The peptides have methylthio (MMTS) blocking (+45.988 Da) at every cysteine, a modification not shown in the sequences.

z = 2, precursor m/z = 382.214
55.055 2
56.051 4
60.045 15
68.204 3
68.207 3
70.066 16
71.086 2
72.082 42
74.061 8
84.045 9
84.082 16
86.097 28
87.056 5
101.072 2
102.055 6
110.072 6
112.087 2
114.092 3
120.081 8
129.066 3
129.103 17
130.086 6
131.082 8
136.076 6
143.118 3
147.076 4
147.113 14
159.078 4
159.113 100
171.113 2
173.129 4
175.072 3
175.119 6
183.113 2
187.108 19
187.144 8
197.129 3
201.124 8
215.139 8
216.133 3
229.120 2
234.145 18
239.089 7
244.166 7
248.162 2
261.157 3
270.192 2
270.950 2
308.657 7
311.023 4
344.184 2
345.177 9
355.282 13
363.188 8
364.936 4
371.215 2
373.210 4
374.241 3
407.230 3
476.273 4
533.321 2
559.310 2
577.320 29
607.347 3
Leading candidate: SVTLESK
Confidence: confident, 99%
Modifications: none | Molecular formula: C32H58N8O13 | Matched intensity: 71% | Backbone bonds with an ion: 5 of 6 | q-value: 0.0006 | Protein: Small ribosomal subunit protein uS9m (MRPS9, P82933) | Neutral mass: 762.413 Da | Stretches of unproven order: S1-V2
Labelled peaks: y1 = 147.113, y2 = 234.145, y3 = 363.188, y4 = 476.273, y5 = 577.320, b2 = 187.108, y1-H2O = 129.103, y1-NH3 = 130.086, y2-H2O = 216.133, y3-H2O = 345.177, y5-H2O = 559.310, a1 = 60.045, a2 = 159.113, prec-H2O^2 = 373.210, internal VT-CO = 173.129, internal VT-H2O = 183.113, internal TL-CO = 187.144, internal TL-H2O = 197.129, internal VT = 201.124, internal TL = 215.139, internal TLE = 344.184, imm(V) = 72.082, imm(T) = 74.061, imm(E-H2O) = 84.045, imm(K-NH3) = 84.082, imm(L/I) = 86.097, imm(E) = 102.055

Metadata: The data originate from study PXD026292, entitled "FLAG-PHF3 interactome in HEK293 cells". Species of origin: Homo sapiens. The study identifies PHF3 as a reader of the phosphorylated RNA polymerase II C-terminal domain and a regulator of transcription and mRNA stability. This dataset maps the PHF3 interactome: FLAG-tagged PHF3 was transiently expressed in HEK293T cells and immunoprecipitated with anti-FLAG beads, with empty-vector immunoprecipitations as controls, across several independent experiments. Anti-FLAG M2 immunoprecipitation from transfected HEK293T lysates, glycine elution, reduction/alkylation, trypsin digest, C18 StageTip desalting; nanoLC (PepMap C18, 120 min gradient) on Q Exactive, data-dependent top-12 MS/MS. Conditions of this sample: strain: HEK293T; material: cells (anti-FLAG immunoprecipitate); treatment: empty vector control; time: 48 h after transfection; extract: glycine eluate, trypsin digest. The enzyme used for digestion was trypsin. The spectra come from Q Exactive, and fragmentation was by HCD.